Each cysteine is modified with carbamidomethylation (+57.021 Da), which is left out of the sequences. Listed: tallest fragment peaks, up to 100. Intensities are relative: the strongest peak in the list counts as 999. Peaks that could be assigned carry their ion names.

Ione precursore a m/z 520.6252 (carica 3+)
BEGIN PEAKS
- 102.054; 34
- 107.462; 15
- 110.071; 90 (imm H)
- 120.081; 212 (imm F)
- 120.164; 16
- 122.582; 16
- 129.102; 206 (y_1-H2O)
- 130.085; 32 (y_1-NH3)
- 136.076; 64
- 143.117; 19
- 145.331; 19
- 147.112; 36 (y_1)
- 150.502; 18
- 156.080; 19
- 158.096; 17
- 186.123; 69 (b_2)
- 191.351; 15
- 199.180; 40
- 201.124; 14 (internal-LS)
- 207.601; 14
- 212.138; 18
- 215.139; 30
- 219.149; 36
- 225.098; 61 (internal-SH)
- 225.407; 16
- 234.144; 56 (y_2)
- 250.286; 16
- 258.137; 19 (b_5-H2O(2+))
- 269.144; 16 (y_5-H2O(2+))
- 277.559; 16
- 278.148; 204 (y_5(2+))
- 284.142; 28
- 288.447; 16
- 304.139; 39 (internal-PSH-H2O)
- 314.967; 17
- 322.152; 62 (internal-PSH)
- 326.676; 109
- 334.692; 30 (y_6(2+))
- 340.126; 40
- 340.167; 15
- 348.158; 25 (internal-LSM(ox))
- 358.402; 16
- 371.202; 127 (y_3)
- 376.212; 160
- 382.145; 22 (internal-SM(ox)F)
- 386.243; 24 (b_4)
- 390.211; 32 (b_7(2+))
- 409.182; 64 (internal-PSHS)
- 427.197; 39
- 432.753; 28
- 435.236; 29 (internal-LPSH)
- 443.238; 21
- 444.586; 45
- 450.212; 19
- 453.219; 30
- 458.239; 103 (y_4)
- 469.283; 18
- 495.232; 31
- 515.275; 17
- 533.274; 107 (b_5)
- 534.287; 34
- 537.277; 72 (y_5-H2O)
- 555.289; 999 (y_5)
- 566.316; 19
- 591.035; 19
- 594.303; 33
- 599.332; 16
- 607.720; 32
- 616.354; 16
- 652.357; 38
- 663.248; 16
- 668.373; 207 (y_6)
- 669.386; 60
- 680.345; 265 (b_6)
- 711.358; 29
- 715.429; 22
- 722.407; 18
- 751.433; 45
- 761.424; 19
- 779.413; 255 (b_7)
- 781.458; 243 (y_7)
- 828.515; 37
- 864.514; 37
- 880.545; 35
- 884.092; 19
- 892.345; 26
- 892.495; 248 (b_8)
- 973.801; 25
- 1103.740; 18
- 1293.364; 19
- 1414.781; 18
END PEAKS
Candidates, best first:
1. GKLSM(ox)FVLLPSHSK	very strong
Monoisotopic mass: 1558.8541 Da | Share of listed intensity explained: 70% | Backbone bonds with an ion: 11 of 13 | Taxon: Homo sapiens | Precursor neutral mass: 1558.854 Da | Order taken from the database: G1-K2, L3-S4

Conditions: Source organism: Homo sapiens. The protein sample was treated with trypsin for digestion. The data were collected using HCD fragmentation.